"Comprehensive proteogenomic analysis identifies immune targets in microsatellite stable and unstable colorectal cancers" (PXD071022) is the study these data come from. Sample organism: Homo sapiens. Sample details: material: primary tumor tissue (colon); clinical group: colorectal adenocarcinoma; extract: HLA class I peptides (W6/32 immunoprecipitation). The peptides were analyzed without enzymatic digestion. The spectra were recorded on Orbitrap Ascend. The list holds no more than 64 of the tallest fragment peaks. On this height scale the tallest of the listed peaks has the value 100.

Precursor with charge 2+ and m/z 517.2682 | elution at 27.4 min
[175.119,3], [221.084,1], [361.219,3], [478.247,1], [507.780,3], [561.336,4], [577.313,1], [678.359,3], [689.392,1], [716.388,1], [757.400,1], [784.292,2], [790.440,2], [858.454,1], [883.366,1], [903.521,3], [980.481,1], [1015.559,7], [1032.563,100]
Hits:
  ENTQSISVR | fairly high, 90%
PTMs: none; Precursor mass error: +1.8 ppm; Matched intensity: 9%; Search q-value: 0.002; From protein: Structural maintenance of chromosomes flexible hinge domain-containing protein 1 (SMCHD1, A6NHR9); Observed mass: 1032.522 Da; Stretches of unproven order: E1-N2, S5-I6, S7-V8
Fragment annotation:
y1: 175.119
y3: 361.219
y5: 561.336
y6: 689.392
y7: 790.440